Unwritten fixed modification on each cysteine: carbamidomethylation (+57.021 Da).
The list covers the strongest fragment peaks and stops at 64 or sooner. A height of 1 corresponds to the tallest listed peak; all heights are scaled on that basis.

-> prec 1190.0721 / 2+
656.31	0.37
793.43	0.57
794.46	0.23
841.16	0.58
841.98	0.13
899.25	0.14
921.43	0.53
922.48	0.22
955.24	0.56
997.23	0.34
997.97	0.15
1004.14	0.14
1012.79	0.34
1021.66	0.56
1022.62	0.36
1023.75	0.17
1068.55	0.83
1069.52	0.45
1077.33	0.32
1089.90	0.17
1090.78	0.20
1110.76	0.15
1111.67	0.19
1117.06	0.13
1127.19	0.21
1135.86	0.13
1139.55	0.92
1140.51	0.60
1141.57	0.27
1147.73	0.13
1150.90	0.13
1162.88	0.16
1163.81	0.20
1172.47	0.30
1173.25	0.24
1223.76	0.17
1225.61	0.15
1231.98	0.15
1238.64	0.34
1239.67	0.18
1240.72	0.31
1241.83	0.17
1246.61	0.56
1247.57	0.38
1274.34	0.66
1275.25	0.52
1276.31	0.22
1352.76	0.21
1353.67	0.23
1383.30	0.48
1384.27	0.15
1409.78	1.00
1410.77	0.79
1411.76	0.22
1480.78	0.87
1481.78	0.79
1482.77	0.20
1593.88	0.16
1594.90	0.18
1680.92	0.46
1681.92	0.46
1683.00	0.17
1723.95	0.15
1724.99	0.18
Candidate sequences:
1) LLEDLDSLAGNVAFQHCYTGR	high
Mods: only the fixed ones; Calculated mass: 2378.1325 Da; Mass error: -1.2 ppm; Backbone bonds with an ion: 14 of 20; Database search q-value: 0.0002; Protein: HotDog ACOT-type domain-containing protein (CHLRE_01g037350v5, A0A2K3E750); Location: 194-214; Protein's organism: Chlamydomonas reinhardtii; Observed mass: 2378.130 Da; Residues whose order the peaks leave open: L5-D6, C17-R21
Peaks accounted for:
y5: 656.31
y6: 793.43
y6 iso1: 794.46
y15(2+): 841.16
y7: 921.43
y7 iso1: 922.48
y17(2+): 955.24
y18(2+): 1012.79
y8: 1068.55
y8 iso1: 1069.52
y19(2+): 1077.33
y9: 1139.55
y9 iso1: 1140.51
b12-NH3: 1223.76
y10: 1238.64
y10 iso1: 1239.67
b12: 1240.72
b12 iso1: 1241.83
y11: 1352.76
y12: 1409.78
y12 iso1: 1410.77
y13: 1480.78
y13 iso1: 1481.78
y14: 1593.88
y14 iso1: 1594.90
y15: 1680.92
y15 iso1: 1681.92
b16: 1723.95
b16 iso1: 1724.99

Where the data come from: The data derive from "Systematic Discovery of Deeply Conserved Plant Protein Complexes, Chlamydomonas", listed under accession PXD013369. This sample is of Chlamydomonas reinhardtii origin. Recorded for this sample: run type: fraction series; strain: UTEX 2337 (cell wall-less); material: whole cells; extract: nuclear extract (CelLytic PN kit); method: size exclusion fractionation (BioSep-SEC-s4000), Orbitrap Fusion; fraction: 27. Digested with trypsin. Fragments were measured at unit resolution, so match them within 0.5 m/z.